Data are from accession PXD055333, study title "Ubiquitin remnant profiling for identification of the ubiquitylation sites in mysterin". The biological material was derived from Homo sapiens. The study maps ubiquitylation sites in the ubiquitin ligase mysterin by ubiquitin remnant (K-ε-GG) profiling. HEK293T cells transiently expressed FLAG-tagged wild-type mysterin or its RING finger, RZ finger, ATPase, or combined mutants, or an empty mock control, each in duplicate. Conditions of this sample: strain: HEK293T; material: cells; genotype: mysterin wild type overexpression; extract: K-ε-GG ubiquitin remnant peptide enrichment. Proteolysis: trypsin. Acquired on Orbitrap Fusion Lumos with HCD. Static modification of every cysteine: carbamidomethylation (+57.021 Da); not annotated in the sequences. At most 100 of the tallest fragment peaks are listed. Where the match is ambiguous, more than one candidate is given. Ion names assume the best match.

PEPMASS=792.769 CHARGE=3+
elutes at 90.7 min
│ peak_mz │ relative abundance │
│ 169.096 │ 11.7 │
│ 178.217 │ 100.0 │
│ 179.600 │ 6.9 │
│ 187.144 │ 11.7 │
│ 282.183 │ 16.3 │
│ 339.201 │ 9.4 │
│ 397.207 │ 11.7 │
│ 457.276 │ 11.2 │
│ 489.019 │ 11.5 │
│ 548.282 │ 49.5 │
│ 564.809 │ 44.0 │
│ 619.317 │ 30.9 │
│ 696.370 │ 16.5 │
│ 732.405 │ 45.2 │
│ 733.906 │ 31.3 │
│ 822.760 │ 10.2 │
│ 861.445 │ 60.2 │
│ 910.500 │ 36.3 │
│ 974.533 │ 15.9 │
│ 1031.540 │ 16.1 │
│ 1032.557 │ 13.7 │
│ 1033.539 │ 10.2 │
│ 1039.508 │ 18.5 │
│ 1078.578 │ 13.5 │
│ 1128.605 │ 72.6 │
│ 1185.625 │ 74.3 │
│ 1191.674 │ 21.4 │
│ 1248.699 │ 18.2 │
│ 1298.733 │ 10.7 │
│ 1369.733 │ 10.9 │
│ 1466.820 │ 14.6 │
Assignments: y4 at 548.282, y5 +A at 619.317, y6 +L at 732.405, y7 +E at 861.445, y8 +L at 974.533, y9 +G at 1031.540, y10 +P at 1128.605, y10(2+) at 564.809, y11 +G at 1185.625, y13 +AL at 1369.733, y14 +P at 1466.820, y14(2+) at 733.906, b3 +TLK(+114.04) at 457.276, b8 at 910.500, b10 +PA at 1078.578, b11 +L at 1191.674, b12 +G at 1248.699, a2 at 187.144, internal AP at 169.096, internal LPA at 282.183, internal GLPA at 339.201, internal PGLE at 397.207
Rank 1: TLK(+114.04)APDGLPALGPGLELAPFER
ID confidence: 0.99
Alternative assignments: -
PTMs: a diglycine remnant of ubiquitin on K3; Molecular formula: C108H174N28O32; Monoisotopic mass: 2375.2849 Da; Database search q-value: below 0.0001; Organism: Homo sapiens; Observed mass: 2375.285 Da; Order not fixed by the main ion series: T1-K3, A4-L8, P19-R22